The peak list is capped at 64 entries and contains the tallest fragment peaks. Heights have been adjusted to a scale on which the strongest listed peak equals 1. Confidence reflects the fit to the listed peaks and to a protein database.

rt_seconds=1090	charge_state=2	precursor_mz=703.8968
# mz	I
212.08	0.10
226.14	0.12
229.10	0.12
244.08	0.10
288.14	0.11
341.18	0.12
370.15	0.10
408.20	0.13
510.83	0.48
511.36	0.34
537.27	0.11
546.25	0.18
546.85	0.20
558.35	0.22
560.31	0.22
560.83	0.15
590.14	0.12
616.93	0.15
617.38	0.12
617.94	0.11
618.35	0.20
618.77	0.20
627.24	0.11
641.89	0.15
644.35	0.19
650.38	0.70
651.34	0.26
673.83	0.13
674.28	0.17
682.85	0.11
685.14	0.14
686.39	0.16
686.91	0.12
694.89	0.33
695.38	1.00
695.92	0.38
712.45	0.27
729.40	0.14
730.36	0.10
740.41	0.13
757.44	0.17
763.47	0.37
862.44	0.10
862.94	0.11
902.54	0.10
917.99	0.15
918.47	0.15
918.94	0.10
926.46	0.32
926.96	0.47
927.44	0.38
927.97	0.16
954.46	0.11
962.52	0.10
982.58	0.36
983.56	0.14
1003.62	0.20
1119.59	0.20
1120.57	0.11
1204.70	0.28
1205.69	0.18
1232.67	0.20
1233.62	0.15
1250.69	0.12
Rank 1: LGSETRLPQHIR (almost certain)
Chemical formula: C60H103N21O18
Theoretical neutral mass: 1405.7790 Da
Share of listed intensity explained: 42%
Bonds covered: 6 of 11
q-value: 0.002
Protein: Ubiquitin carboxyl-terminal hydrolase 36 (USP36, Q9P275)
Location: 823-834
Precursor neutral mass: 1405.779 Da
Stretches of unproven order: L1-E4, T5-R6, P8-Q9
Interpreted peaks: 288.14 is y2, 650.38 is y5, 763.47 is y6, 510.83 is y8(2+), 644.35 is b6, 757.44 is b7, 982.58 is b9, 1119.59 is b10, 1232.67 is b11, 408.20 is y3-17, 902.54 is y7-17, 1003.62 is y8-17, 627.24 is b6-17, 740.41 is b7-17, 729.40 is a7, 1204.70 is a11, 695.38 is precursor-18(2+), 651.34 is y5 13C, 983.56 is b9 13C, 1120.57 is b10 13C, 1233.62 is b11 13C

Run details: The material is from Homo sapiens. Recorded for this sample: strain: HEK293A; material: cells; genotype: co-transfected NTD-RRP1B and CTD-PP1g split TurboID; treatment: biotin labeling; time: 4 h biotin labeling; extract: streptavidin affinity purification, on-bead digestion. The digest was prepared with trypsin. Instrument: LTQ Orbitrap (fragmentation by HCD). Fragment masses are of low resolution, good to about 0.5 m/z.